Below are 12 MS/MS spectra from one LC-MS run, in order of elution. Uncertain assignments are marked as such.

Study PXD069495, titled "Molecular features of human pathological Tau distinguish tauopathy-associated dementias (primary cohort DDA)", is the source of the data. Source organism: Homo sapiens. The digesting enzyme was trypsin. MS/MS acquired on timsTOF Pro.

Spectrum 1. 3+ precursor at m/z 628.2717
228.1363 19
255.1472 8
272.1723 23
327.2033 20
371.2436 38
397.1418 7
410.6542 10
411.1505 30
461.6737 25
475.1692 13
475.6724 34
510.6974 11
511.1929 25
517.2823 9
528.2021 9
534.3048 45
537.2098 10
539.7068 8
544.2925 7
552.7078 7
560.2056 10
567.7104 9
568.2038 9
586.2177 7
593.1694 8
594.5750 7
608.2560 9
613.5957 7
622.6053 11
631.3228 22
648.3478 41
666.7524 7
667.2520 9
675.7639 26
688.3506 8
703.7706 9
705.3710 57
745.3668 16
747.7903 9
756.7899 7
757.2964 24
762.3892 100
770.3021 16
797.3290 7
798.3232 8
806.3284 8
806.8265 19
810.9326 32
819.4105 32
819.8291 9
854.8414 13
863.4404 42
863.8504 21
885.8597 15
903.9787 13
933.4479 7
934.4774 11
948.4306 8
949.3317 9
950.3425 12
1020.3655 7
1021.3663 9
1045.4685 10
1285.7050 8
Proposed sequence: INVYYNEATGGNYVPR with an iron(III) ion in place of three protons (+52.911 Da); the site is not settled
Est. probability: 90%
Source protein: Tubulin beta-4A chain (TUBB4A, P04350)
Protein's organism: Homo sapiens
Fragment matches:
272.17	y2 +PR
371.24	y3 +V
534.30	y4 +Y
648.35	y5 +N
705.37	y6 +G
762.39	y7 +G
863.44	y8 +T
934.48	y9 +A
228.14	b2 +IN
327.20	b3 +V
949.33	b7
1020.37	b8 +A
255.15	y2-NH3
517.28	y4-NH3
631.32	y5-NH3
745.37	y7-NH3
819.83	y14-NH3++
1021.37	b8 13C

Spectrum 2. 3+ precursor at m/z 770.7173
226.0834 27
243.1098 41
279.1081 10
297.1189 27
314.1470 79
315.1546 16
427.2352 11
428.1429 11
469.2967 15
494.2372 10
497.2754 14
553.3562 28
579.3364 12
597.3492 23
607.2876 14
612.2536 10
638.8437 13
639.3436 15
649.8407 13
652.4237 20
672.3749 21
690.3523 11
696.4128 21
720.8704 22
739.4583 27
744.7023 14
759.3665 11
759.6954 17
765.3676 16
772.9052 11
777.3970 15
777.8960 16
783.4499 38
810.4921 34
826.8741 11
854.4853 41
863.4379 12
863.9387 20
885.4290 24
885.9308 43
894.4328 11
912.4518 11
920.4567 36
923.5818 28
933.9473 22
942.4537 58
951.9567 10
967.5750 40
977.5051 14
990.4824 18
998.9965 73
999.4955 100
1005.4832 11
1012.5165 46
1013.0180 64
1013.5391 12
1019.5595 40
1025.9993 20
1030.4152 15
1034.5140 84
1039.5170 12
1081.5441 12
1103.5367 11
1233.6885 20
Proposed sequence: not identified

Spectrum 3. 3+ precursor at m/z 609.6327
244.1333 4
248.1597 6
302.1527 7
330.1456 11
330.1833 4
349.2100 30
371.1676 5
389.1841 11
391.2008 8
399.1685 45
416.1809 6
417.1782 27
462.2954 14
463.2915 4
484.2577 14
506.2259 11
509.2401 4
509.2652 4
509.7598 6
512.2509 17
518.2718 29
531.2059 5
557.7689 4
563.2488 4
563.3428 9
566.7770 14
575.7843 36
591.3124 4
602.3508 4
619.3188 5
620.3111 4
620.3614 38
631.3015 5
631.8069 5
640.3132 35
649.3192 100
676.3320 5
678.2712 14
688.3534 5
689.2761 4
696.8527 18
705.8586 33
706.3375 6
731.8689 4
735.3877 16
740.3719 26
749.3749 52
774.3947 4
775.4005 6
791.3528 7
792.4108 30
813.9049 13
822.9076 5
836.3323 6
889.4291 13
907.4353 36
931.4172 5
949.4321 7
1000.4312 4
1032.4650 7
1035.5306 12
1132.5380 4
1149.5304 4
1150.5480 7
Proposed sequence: (pyro)-EAFSLFDKDGDGTITTK
Est. probability: 70%
Other possibilities: none of these (30%)
Fragment matches:
248.16	y2 +TK
349.21	y3 +T
462.30	y4 +I
563.34	y5 +T
620.36	y6 +G
735.39	y7 +D
792.41	y8 +G
907.44	y9 +D
1035.53	y10 +K
518.27	y10++
1150.55	y11 +D
575.78	y11++
649.32	y12++ +F
705.86	y13++ +L
749.37	y14++ +S
822.91	y15++ +F
330.15	b3 +(pyro)-EAF
417.18	b4 +S
602.35	y6-H2O
774.39	y8-H2O
889.43	y9-H2O
509.27	y10-H2O++
509.76	y10-NH3++
1132.54	y11-H2O
566.78	y11-H2O++
640.31	y12-H2O++
696.85	y13-H2O++
740.37	y14-H2O++
813.90	y15-H2O++
399.17	b4-H2O
512.25	b5-H2O
509.24	b9-H2O++
302.15	a3
389.18	a4
391.20	int. FDK
416.18	int. DKDG
506.23	int. FDKD

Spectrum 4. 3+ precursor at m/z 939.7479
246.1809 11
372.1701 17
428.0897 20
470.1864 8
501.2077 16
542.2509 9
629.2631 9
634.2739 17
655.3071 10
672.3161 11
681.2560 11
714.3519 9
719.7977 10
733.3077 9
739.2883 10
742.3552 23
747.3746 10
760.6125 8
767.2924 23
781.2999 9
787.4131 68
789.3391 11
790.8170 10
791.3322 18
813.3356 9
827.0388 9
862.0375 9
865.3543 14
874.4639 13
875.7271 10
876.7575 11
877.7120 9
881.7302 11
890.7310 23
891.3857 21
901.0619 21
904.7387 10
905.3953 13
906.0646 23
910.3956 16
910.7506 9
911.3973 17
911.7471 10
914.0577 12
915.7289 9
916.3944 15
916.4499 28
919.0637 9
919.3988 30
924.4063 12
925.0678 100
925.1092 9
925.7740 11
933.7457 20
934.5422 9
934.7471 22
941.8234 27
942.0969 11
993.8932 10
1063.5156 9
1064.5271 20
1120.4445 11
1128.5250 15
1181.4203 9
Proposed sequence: AYHEQLSVAEITNAC(pam)FEPANQMVK with an iron(III) ion in place of three protons (+52.911 Da); the site is not settled
Est. probability: 40%
Other possibilities: none of these (60%)
Fragment matches:
246.18	y2 +VK
787.41	y7
916.45	y8 +E
1063.52	y9 +F
372.17	b3 +AYH
501.21	b4 +E
629.26	b5 +Q
742.36	b6 +L
1181.42	b10
790.82	b14++
714.35	a6
933.75	precursor-H2O+++

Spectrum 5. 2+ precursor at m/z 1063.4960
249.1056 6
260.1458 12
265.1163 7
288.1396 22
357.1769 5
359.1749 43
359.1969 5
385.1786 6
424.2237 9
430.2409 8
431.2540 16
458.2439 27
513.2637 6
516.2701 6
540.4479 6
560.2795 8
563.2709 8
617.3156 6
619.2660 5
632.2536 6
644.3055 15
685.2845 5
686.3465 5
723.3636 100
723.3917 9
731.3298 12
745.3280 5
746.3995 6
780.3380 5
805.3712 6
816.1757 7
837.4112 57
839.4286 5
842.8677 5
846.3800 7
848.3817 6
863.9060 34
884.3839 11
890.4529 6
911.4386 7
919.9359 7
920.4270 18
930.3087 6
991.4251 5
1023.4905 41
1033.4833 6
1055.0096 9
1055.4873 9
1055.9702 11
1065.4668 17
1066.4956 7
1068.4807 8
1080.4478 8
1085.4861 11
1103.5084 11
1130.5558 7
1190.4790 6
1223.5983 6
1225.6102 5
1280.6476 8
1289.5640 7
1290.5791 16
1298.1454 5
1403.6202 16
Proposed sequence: C(pam)IAVGESDGSIWNPD(-h2o)GIDPK
Est. probability: 70%
Other possibilities: C(pam)IAVGESDGSIWNPDGID(-h2o)PK (10%); none of these (20%)
Fragment matches for the leading candidate:
359.20	y3 +DPK
723.36	y7
837.41	y8 +N
1023.49	y9 +W
1223.60	y11 +SI
1280.65	y12 +G
919.94	y18++
288.14	b2 +C(pam)I
359.17	b3 +A
458.24	b4 +V
644.31	b6 +GE
731.33	b7 +S
846.38	b8 +D
1103.51	b11 +GSI
1289.56	b12 +W
1403.62	b13 +N
560.28	y10-NH3++
1085.49	b11-H2O
260.15	a2
357.18	int. AVGE

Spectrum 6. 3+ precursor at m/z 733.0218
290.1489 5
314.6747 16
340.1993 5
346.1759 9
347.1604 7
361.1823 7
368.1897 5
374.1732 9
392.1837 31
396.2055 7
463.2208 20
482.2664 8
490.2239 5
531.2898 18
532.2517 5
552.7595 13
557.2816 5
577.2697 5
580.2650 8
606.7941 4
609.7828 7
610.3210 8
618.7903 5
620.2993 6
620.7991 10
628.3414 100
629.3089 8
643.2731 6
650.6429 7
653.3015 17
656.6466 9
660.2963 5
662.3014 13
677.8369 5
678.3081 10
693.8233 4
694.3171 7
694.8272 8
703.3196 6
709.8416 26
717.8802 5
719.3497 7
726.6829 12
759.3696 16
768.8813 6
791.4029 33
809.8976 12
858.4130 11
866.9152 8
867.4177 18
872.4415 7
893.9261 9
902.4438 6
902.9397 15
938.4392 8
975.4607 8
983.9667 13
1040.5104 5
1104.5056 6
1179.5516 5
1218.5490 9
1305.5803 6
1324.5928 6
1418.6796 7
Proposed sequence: DLYANT(-h2o)VLSGGTTMYPGIADR
Est. probability: 25%
Other possibilities: DLYANTVLSGGT(-h2o)TMYPGIADR (20%); DLYANTVLSGGTT(-h2o)MYPGIADR (20%); DLYANTVLS(-h2o)GGTTMYPGIADR (15%); none of these (20%)
Fragment matches for the leading candidate:
290.15	y2 +DR
361.18	y3 +A
531.29	y5 +GI
628.34	y6 +P
314.67	y6++
791.40	y7 +Y
396.21	y7++
392.18	b3 +DLY
463.22	b4 +A
577.27	b5 +N
660.30	b6 +T(-h2o)
759.37	b7 +V
872.44	b8 +L
610.32	y6-H2O
374.17	b3-H2O
643.27	b6-NH3

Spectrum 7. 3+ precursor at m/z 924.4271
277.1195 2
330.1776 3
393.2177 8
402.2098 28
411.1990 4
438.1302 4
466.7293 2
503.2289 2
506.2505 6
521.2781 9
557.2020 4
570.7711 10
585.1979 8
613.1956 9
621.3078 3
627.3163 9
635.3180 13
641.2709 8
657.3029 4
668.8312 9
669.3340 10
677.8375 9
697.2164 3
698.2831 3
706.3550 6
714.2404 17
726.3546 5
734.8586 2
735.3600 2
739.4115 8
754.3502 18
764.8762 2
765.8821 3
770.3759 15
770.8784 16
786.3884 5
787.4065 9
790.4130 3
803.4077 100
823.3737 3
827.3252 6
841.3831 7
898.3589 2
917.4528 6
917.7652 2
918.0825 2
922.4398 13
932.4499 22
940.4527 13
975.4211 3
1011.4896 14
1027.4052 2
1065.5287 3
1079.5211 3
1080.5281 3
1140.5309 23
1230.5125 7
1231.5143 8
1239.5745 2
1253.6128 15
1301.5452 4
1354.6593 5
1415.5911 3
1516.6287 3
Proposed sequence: AYHEQLTVAEITNAC(triox)FEPANQM(ox)VK
Est. probability: 40%
Other possibilities: none of these (60%)
Fragment matches:
393.22	y3 +M(ox)VK
521.28	y4 +Q
635.32	y5 +N
706.36	y6 +A
803.41	y7 +P
402.21	y7++
932.45	y8 +E
466.73	y8++
1079.52	y9 +F
1230.51	y10 +C(triox)
1301.55	y11 +A
1415.59	y12 +N
1516.63	y13 +T
739.41	y7-CH4SO
786.39	y7-NH3
411.20	int. PANQ
438.13	int. TNAC(triox)
657.30	int. PANQM(ox)V
1080.53	y9 13C
1231.51	y10 13C

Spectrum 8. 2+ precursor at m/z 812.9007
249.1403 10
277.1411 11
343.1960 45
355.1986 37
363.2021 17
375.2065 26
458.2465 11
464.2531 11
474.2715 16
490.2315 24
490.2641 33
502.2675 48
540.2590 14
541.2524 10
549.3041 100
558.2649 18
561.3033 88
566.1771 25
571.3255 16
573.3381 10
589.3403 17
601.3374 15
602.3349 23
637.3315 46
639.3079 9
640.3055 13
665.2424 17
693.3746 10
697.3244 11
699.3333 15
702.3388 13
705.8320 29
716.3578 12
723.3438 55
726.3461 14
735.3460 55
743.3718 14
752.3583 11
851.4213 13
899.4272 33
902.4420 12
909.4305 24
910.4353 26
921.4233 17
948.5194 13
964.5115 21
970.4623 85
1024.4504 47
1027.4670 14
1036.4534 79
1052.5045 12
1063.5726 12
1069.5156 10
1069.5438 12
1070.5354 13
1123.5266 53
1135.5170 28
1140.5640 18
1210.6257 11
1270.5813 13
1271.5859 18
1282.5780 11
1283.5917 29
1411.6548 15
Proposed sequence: (+26)-SIQFVDWC(pam)PTGFK
Est. probability: 85%
Other possibilities: none of these (15%)
Precursor error: +6.9 ppm
Fragment matches:
549.30	y5
723.34	y6 +C(pam)
909.43	y7 +W
1024.45	y8 +D
1123.53	y9 +V
355.20	b3 +(+26)-SIQ
502.27	b4 +F
601.34	b5 +V
716.36	b6 +D
902.44	b7 +W
699.33	b6-NH3
474.27	a4
573.34	a5
375.21	int. QFV
490.23	int. QFVD
910.44	y7 13C

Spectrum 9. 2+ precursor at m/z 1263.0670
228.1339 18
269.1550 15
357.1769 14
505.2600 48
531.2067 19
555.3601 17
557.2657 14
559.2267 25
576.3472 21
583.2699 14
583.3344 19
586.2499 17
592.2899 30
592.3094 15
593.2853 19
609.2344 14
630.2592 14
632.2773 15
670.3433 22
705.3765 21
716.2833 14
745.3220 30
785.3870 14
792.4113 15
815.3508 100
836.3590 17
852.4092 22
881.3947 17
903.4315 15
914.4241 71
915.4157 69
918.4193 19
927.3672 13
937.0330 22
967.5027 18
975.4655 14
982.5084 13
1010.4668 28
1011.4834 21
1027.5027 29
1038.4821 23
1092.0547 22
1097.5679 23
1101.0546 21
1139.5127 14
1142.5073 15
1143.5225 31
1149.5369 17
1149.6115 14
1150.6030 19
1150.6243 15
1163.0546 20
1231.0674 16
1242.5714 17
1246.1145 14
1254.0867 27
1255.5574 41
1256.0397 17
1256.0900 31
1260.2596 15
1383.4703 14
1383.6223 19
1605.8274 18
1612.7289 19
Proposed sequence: unidentified

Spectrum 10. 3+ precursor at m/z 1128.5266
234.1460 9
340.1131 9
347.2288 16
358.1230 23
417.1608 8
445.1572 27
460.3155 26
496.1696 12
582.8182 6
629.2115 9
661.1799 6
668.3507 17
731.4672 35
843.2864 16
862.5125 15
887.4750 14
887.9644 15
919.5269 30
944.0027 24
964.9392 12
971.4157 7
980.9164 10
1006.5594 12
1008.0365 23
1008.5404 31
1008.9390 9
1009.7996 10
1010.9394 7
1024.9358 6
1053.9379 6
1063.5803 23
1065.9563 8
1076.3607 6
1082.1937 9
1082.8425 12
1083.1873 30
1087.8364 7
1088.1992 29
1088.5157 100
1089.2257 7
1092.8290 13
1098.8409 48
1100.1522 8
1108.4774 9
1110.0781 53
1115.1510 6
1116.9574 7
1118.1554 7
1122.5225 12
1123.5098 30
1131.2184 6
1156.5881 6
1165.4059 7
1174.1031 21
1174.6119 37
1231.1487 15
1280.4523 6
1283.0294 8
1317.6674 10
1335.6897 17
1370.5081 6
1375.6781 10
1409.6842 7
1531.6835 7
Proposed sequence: (fo)-ESESC(pam)DC(pam)LQGFQLTHSLGGGTGSGMGTLLISK
Est. probability: 40%
Other possibilities: ES(fo)ESC(pam)DC(pam)LQGFQLTHSLGGGTGSGMGTLLISK (20%); ESES(fo)C(pam)DC(pam)LQGFQLTHSLGGGTGSGMGTLLISK (20%); none of these (20%)
Fragment matches for the leading candidate:
234.15	y2 +SK
347.23	y3 +I
460.32	y4 +L
731.47	y7 +GTL
862.51	y8 +M
919.53	y9 +G
1006.56	y10 +S
1063.58	y11 +G
582.82	y12++ +T
1335.69	y15 +GGG
668.35	y15++
944.00	y20++
1008.04	y21++ +Q
1110.08	y23++ +GF
1174.10	y24++ +Q
1317.67	y26++ +C(pam)L
1165.41	b9
1024.94	b17++
1122.52	precursor-H2O+++
1008.54	y21++ 13C
1174.61	y24++ 13C

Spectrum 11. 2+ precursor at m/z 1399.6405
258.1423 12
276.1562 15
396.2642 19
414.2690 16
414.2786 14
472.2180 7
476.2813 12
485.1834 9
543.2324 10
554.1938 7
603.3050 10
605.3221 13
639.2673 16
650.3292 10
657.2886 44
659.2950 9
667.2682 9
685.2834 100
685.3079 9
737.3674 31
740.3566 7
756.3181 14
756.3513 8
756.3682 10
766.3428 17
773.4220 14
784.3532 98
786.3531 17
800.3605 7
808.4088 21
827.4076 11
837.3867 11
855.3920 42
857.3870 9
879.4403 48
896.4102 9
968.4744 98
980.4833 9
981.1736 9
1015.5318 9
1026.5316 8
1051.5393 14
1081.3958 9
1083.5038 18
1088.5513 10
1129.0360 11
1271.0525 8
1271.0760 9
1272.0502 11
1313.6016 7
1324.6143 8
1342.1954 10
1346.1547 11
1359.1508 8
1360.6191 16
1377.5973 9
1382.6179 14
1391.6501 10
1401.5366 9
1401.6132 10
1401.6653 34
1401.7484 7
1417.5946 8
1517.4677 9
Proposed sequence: EKLC(triox)YVALDFEQEMATAASSSSLEK
Est. probability: 85%
Other possibilities: none of these (15%)
Precursor error: -0.3 ppm
Fragment matches:
276.16	y2 +EK
650.33	y6
737.37	y7 +S
808.41	y8 +A
879.44	y9 +A
980.48	y10 +T
1051.54	y11 +A
1271.08	y23++
258.14	b2 +EK
685.28	b5 +LC(triox)Y
784.35	b6 +V
855.39	b7 +A
968.47	b8 +L
1083.50	b9 +D
667.27	b5-H2O
766.34	b6-H2O
837.39	b7-H2O
800.36	b13-NH3++
657.29	a5

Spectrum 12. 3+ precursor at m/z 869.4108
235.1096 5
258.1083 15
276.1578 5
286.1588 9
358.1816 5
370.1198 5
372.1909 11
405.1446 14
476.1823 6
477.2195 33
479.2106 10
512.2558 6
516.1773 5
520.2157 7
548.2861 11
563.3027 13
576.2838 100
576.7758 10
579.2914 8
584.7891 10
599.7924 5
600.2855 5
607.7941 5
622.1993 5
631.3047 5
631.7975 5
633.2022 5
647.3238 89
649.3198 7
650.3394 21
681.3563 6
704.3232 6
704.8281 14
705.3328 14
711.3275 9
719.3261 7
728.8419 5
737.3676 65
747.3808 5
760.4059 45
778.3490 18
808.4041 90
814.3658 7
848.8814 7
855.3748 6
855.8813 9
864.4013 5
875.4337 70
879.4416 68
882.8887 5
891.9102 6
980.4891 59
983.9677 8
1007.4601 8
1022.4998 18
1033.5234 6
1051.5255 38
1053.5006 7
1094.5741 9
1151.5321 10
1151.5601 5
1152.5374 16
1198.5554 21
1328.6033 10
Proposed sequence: (+26)-LC(pam)YVALDFEQEM(ox)ATAASSSSLEK
Est. probability: 90%
Precursor error: +6.8 ppm
Fragment matches:
276.16	y2 +EK
563.30	y5 +SSL
650.34	y6 +S
737.37	y7 +S
808.40	y8 +A
879.44	y9 +A
980.49	y10 +T
1051.53	y11 +A
1198.56	y12 +M(ox)
477.22	b3 +(+26)-LC(pam)Y
576.28	b4 +V
647.32	b5 +A
760.41	b6 +L
875.43	b7 +D
1022.50	b8 +F
1033.52	y11-H2O
719.33	y14-H2O++
1007.46	y19-NH3++
286.16	a2
548.29	a4
258.11	int. EQ
405.14	int. QEM(ox)
476.18	int. QEM(ox)A